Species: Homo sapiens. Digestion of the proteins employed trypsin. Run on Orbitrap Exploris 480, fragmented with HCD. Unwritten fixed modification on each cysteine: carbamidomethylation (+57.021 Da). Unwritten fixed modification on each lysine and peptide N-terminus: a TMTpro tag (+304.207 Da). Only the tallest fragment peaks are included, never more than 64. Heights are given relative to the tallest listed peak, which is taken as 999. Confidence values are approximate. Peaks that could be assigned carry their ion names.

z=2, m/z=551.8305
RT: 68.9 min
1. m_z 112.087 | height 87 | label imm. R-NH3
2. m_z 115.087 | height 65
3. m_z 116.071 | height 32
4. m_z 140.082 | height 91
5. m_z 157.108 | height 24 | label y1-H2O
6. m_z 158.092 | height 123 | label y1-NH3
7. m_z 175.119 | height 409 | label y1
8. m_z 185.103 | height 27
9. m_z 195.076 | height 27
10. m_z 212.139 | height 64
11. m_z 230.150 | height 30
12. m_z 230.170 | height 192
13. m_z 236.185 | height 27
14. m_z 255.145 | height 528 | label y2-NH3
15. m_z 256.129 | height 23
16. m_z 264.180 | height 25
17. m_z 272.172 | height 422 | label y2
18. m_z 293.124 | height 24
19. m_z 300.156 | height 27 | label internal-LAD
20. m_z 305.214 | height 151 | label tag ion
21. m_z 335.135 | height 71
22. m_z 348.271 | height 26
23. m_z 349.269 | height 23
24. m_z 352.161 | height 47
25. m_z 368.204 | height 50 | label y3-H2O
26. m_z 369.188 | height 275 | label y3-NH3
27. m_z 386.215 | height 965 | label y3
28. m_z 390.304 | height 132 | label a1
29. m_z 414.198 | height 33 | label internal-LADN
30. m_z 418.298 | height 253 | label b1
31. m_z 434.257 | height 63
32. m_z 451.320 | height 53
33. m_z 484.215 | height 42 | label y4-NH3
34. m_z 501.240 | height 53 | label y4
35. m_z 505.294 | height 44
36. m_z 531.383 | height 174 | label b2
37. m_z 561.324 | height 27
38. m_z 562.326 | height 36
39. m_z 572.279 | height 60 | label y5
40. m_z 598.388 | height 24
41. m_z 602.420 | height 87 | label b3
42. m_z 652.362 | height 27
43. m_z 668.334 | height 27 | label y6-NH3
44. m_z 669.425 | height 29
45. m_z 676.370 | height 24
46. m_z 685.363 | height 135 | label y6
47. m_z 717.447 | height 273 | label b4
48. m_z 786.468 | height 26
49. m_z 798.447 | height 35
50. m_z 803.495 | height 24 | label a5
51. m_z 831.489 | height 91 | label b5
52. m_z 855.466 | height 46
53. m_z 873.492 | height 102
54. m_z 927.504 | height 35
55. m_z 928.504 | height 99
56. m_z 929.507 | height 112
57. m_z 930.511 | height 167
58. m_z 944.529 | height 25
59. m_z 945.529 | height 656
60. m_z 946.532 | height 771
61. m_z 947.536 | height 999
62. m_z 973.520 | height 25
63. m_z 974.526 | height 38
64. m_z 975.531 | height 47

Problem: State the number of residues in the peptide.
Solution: The peptide is 7 residues long.

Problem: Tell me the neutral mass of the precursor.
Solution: The m/z less the proton mass (1.00728), all multiplied by 2, is 1101.646 Da.

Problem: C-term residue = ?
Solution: R, that is, arginine.

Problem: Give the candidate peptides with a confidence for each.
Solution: ILADNPR
Conf.: 99%

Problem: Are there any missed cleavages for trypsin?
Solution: Missed cleavages: none.

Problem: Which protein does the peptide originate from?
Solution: Enoyl-CoA delta isomerase 1, mitochondrial (ECI1, P42126), residues 165 to 171.